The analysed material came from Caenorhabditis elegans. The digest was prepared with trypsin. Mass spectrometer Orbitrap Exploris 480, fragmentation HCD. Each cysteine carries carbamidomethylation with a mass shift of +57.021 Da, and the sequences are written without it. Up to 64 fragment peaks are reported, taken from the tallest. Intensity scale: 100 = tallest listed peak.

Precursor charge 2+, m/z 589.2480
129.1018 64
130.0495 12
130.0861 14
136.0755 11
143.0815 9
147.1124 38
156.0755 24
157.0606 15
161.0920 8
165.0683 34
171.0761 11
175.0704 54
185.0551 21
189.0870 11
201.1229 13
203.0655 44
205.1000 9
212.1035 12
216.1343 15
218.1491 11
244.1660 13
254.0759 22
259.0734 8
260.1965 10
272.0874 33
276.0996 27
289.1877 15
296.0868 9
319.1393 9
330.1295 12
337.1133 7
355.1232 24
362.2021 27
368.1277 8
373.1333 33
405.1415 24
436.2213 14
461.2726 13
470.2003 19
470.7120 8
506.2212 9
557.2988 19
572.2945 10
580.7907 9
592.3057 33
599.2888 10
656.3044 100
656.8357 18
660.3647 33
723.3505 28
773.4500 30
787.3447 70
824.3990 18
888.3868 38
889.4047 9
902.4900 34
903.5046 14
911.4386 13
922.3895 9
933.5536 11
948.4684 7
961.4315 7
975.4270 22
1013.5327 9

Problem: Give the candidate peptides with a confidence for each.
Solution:
- DSSTMGYM[Oxidation]AAK - almost certain

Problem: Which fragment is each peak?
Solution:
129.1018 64 y1-H2O+
130.0495 12 n/a
130.0861 14 y1-NH3+
136.0755 11 imm Y
143.0815 9 int. AA
147.1124 38 y1+
156.0755 24 n/a
157.0606 15 n/a
161.0920 8 int. ST-CO
165.0683 34 n/a
171.0761 11 int. ST-H2O
175.0704 54 a2+
185.0551 21 b2-H2O+
189.0870 11 int. ST
201.1229 13 y2-NH3+
203.0655 44 b2+
205.1000 9 n/a
212.1035 12 n/a
216.1343 15 n/a
218.1491 11 y2+
244.1660 13 n/a
254.0759 22 n/a
259.0734 8 n/a
260.1965 10 n/a
272.0874 33 b3-H2O+
276.0996 27 n/a
289.1877 15 y3+
296.0868 9 n/a
319.1393 9 n/a
330.1295 12 n/a
337.1133 7 n/a
355.1232 24 n/a
362.2021 27 n/a
368.1277 8 int. GYM[Oxidation]
373.1333 33 b4-H2O+
405.1415 24 n/a
436.2213 14 y4+
461.2726 13 n/a
470.2003 19 n/a
470.7120 8 n/a
506.2212 9 n/a
557.2988 19 n/a
572.2945 10 n/a
580.7907 9 n/a
592.3057 33 y6-CH4SO+
599.2888 10 y5+
656.3044 100 y6+
656.8357 18 n/a
660.3647 33 n/a
723.3505 28 y7-CH4SO+
773.4500 30 n/a
787.3447 70 y7+
824.3990 18 y8-CH4SO+
888.3868 38 y8+
889.4047 9 n/a
902.4900 34 n/a
903.5046 14 n/a
911.4386 13 n/a
922.3895 9 n/a
933.5536 11 n/a
948.4684 7 n/a
961.4315 7 n/a
975.4270 22 y9+
1013.5327 9 n/a

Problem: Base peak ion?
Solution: For m/z 656.3044, the assignment is y6+: the last 6 residues (GYMAAK), charge 1+.

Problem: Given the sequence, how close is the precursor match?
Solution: The error is +2.0 ppm relative to the theoretical m/z of 589.2468.

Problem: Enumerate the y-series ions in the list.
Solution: y1, y2, y3, y4, y5, y6, y7, y8 and y9.